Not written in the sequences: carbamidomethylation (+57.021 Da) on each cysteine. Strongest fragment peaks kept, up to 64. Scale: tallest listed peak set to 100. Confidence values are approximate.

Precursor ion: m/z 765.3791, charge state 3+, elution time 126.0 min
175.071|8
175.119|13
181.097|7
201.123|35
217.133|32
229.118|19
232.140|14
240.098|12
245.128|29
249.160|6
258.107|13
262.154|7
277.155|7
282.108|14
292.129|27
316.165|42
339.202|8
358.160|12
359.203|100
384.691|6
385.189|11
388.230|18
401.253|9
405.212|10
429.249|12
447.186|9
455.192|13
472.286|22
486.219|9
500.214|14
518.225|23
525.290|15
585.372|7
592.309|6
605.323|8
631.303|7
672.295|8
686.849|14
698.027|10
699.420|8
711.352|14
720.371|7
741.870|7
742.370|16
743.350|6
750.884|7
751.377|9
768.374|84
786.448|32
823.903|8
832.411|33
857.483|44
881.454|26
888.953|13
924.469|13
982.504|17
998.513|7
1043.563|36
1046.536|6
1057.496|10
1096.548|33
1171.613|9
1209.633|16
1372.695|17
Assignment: DSPFAIYQYLNTIGGEHGVGR
Reliability: 99%
Other candidates: none found
Mods: none; Molecular formula: C103H152N28O32; Precursor error: +1.2 ppm; Cleavages seen: 16 of 20; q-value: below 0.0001
Peak labels:
768.374	y8
316.165	int PFA
1096.548	y11
832.411	y15++
217.133	int PF-CO
245.128	int PF
292.129	int YQ
881.454	y9
518.225	b5
388.230	y4
982.504	y10
1372.695	y13
1209.633	y12
742.370	y14-NH3++
525.290	y5
711.352	y7
232.140	y2
282.108	b3-H2O
686.849	y13++
500.214	b5-H2O
455.192	int YQY
924.469	y17++
888.953	y16++
175.119	y1
429.249	int PFAI
405.212	int IYQ
698.027	y19+++
447.186	b4
823.903	y15-NH3++
175.071	a2
605.323	y12++
631.303	b6
741.870	y14-H2O++
750.884	y14++
720.371	int PFAIYQ
277.155	int IY
384.691	y8++
249.160	int IY-CO
592.309	int PFAIY
1046.536	y19++
Another precursor seems to contribute: DIEQWASNLLPSR, 2+, precursor 764.89. Ions: b2 229.118, b3 358.160, y3 359.203, y4 472.286, b4 486.219, y5 585.372, b5 672.295, y7 786.448, y8 857.483, y9 1043.563, b9 1057.496, y10 1171.613

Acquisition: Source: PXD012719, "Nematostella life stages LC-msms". The sample analysed here came from Nematostella vectensis. The protein sample was treated with trypsin for digestion. Peptides were fragmented with HCD and the spectra were recorded on Q Exactive.